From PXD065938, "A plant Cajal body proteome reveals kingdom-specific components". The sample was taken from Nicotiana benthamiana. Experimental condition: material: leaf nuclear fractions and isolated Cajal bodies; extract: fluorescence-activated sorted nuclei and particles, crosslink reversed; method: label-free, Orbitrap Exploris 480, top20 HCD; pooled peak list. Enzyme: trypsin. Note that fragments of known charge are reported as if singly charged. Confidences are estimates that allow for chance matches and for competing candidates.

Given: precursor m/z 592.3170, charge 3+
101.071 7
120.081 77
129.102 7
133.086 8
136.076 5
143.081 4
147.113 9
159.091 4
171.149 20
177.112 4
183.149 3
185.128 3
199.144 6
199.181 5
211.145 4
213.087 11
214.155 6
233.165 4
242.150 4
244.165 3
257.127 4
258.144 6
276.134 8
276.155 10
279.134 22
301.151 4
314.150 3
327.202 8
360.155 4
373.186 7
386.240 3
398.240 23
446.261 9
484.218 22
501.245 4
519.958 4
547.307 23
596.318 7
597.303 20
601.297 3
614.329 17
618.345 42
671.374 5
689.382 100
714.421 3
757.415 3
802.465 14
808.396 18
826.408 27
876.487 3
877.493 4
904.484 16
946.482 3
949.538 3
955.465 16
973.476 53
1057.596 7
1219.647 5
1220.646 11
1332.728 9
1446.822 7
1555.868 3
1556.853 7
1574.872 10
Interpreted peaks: [(147.113, "y1+"), (276.155, "y2+"), (446.261, "y4+"), (547.307, "y5+"), (618.345, "y6+"), (689.382, "y7+"), (802.465, "y8+"), (949.538, "y9+"), (373.186, "b3+"), (501.245, "b4+"), (614.329, "b5+"), (826.408, "b7+"), (973.476, "b8+"), (129.102, "y1-H2O+"), (258.144, "y2-H2O+"), (671.374, "y7-H2O+"), (484.218, "b4-NH3+"), (596.318, "b5-H2O+"), (597.303, "b5-NH3+"), (808.396, "b7-H2O+"), (955.465, "b8-H2O+"), (101.071, "a1+"), (143.081, "int(AA)"), (183.149, "int(LP-CO)"), (185.128, "int(IA)"), (211.145, "int(LP)"), (213.087, "int(PD)"), (214.155, "int(QL-CO)"), (242.150, "int(QL)"), (276.134, "int(FQ)"), (301.151, "int(AATG)"), (360.155, "int(PDF)"), (120.081, "imm. F")]
ID: QPFQLPDFIAATGIEK, 0.99
Precursor mass error: -0.5 ppm
Matched intensity: 72%
Backbone bonds with an ion: 11 of 15
Neutral mass: 1773.929 Da
Stretches of unproven order: Q1-F3, P6-D7, G13-I14